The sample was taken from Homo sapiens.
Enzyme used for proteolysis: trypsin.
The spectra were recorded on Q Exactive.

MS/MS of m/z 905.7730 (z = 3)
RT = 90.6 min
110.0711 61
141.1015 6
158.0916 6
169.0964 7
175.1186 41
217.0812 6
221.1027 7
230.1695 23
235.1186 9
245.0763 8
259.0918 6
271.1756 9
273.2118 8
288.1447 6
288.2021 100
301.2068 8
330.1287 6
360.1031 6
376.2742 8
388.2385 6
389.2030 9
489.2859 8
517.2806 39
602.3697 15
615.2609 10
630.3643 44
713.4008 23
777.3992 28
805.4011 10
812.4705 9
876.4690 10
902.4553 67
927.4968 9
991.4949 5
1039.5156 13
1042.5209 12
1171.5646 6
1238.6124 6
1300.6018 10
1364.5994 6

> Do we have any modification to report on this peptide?
Yes, it bears a TMT 6/10/11-plex tag on the N-terminus and oxidation on M5.

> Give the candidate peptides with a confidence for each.
[TMT6plex]-ASEIM[Oxidation]VDDEELAQHPATTEDIR (confident, 99%)

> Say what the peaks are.
Imm-H 110.0711, int(PA-CO) 141.1015, y1-NH3 158.0916, int(PA) 169.0964, y1 175.1186, int(SE) 217.0812, intact tag 230.1695, int(HP) 235.1186, int(DE) 245.0763, int(EE) 259.0918, y2-NH3 271.1756, a1 273.2118, y2 288.2021, b1 301.2068, int(VDD) 330.1287, int(DDE) 360.1031, b2 388.2385, a3 489.2859, b3 517.2806, a4 602.3697, int(PATTED) 615.2609, b4 630.3643, b5-CH4SO 713.4008, b5 777.3992, y7 805.4011, b6-CH4SO 812.4705, b6 876.4690, y8 902.4553, b7-CH4SO 927.4968, b7 991.4949, y9 1039.5156, b8-CH4SO 1042.5209, b9-CH4SO 1171.5646, y11 1238.6124, b10-CH4SO 1300.6018, b10 1364.5994

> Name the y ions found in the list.
y1, y2, y7, y8, y9 and y11.

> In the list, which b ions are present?
b1, b2, b3, b4, b5, b6, b7 and b10.